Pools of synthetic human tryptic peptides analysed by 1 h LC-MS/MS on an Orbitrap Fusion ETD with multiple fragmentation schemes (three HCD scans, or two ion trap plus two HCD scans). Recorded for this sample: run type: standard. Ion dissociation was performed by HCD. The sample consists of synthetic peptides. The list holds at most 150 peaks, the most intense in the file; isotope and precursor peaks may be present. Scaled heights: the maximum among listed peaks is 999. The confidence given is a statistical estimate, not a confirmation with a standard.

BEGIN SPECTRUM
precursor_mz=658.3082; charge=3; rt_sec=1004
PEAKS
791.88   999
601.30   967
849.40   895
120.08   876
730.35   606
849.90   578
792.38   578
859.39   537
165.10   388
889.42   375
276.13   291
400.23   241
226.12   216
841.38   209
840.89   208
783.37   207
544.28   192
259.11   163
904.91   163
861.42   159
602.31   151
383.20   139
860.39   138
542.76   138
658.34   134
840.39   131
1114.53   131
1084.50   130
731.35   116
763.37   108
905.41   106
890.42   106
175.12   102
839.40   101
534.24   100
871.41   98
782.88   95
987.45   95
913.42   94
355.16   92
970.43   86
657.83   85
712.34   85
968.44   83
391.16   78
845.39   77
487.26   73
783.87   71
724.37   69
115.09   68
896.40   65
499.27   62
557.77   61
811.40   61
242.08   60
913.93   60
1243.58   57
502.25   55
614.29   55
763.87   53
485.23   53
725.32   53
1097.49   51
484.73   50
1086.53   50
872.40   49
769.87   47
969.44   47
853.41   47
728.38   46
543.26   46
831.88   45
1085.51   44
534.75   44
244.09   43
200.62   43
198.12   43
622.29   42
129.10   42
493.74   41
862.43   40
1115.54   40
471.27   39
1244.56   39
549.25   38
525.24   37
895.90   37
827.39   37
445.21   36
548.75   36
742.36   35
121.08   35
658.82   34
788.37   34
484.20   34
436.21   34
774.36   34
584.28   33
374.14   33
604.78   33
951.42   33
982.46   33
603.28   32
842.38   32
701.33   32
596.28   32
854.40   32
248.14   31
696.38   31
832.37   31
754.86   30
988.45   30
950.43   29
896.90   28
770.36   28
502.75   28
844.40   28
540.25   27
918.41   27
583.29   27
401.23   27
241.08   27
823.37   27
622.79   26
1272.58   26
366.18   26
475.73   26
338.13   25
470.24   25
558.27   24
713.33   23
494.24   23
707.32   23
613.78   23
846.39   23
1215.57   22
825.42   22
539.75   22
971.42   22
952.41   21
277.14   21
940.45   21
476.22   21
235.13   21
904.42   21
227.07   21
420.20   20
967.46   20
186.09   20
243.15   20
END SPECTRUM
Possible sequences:
1) FQDGPRSTPQEEGGSPQR (prob. 0.99)
Mods: none; Molecular formula: C81H125N27O31; Monoisotopic mass: 1971.9035 Da; Neutral mass: 1971.903 Da
Peak identities:
* 175.12 = y1
* 400.23 = y3
* 200.62 = y3²⁺
* 487.26 = y4
* 544.28 = y5
* 601.30 = y6
* 730.35 = y7
* 859.39 = y8
* 987.45 = y9
* 1084.50 = y10
* 542.76 = y10²⁺
* 1272.58 = y12
* 763.37 = y14²⁺
* 791.88 = y15²⁺
* 849.40 = y16²⁺
* 913.42 = y17²⁺
* 276.13 = b2
* 391.16 = b3
* 701.33 = b6
* 788.37 = b7
* 889.42 = b8
* 445.21 = b8²⁺
* 493.74 = b9²⁺
* 1114.53 = b10
* 557.77 = b10²⁺
* 1243.58 = b11
* 622.29 = b11²⁺
* 383.20 = y3-NH3
* 470.24 = y4-NH3
* 235.13 = y4-H2O²⁺
* 583.29 = y6-H2O
* 584.28 = y6-NH3
* 712.34 = y7-H2O
* 970.43 = y9-NH3
* 534.24 = y10-NH3²⁺
* 754.86 = y14-NH3²⁺
* 782.88 = y15-H2O²⁺
* 783.37 = y15-NH3²⁺
* 840.39 = y16-H2O²⁺
* 840.89 = y16-NH3²⁺
* 904.42 = y17-H2O²⁺
* 904.91 = y17-NH3²⁺
* 259.11 = b2-NH3
* 374.14 = b3-NH3
* 770.36 = b7-H2O
* 871.41 = b8-H2O
* 872.40 = b8-NH3
* 436.21 = b8-H2O²⁺
* 484.73 = b9-H2O²⁺
* 485.23 = b9-NH3²⁺
* 549.25 = b10-NH3²⁺
* 613.78 = b11-NH3²⁺
* 248.14 = a2
* 861.42 = a8
* 1086.53 = a10
* 198.12 = int. PQ-CO
* 226.12 = int. PQ
* 244.09 = int. QD
* 355.16 = int. PQE
* 484.20 = int. PQEE
* 120.08 = immonium F
* 121.08 = immonium F 13C
* 277.14 = b2 13C
* 401.23 = y3 13C
* 494.24 = b9²⁺ 13C
* 534.75 = y10-NH3²⁺ 13C
* 543.26 = y10²⁺ 13C
* 558.27 = b10²⁺ 13C
* 602.31 = y6 13C
* 622.79 = b11²⁺ 13C
* 713.33 = y7-H2O 13C
* 731.35 = y7 13C
* 763.87 = y14²⁺ 13C
* 783.87 = y15-NH3²⁺ 13C
* 792.38 = y15²⁺ 13C
* 841.38 = y16-NH3²⁺ 13C
* 849.90 = y16²⁺ 13C
* 860.39 = y8 13C
* 862.43 = a8 13C
* 890.42 = b8 13C
* 905.41 = y17-NH3²⁺ 13C
* 913.93 = y17²⁺ 13C
* 988.45 = y9 13C
* 1085.51 = y10 13C
* 1115.54 = b10 13C